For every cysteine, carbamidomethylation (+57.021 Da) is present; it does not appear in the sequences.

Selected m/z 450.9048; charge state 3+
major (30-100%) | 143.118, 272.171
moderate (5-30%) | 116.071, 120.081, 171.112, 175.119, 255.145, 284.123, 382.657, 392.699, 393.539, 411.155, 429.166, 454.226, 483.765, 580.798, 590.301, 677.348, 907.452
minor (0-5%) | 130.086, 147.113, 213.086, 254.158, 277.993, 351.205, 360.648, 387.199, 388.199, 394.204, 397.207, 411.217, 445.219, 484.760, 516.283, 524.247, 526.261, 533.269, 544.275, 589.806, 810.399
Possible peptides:
1. GLPDALFIIDPR with an aluminium ion in place of three protons (+23.958 Da) (unlocalised) [0.90]
Protein: Small ribosomal subunit protein uS2 (rpsB, A0ABM5LWD6) | Position in protein: 156-167 | Protein's organism: Bacillus atrophaeus | Observed mass: 1349.693 Da
Peak labels: y1 175.119, y2 272.171, y3 411.155, y6++ 392.699, y8++ 484.760, y10+++ 394.204, b2 171.112, b5 454.226, y2-H2O 254.158, y2-NH3 255.145, y9-H2O++ 533.269, a2 143.118, internal PD 213.086, internal PDA 284.123, internal LPDA 397.207, internal PDALF 544.275, imm(F) 120.081

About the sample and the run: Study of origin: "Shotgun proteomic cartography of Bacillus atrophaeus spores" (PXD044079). The origin of the sample is Bacillus atrophaeus ATCC 9372. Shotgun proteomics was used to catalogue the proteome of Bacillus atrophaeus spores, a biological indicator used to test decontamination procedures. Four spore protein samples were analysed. Recorded for this sample: strain: ATCC 9372; material: spores; extract: SDS-PAGE single band, trypsin digest. Proteins were cut into peptides with trypsin. Measured on Q Exactive HF.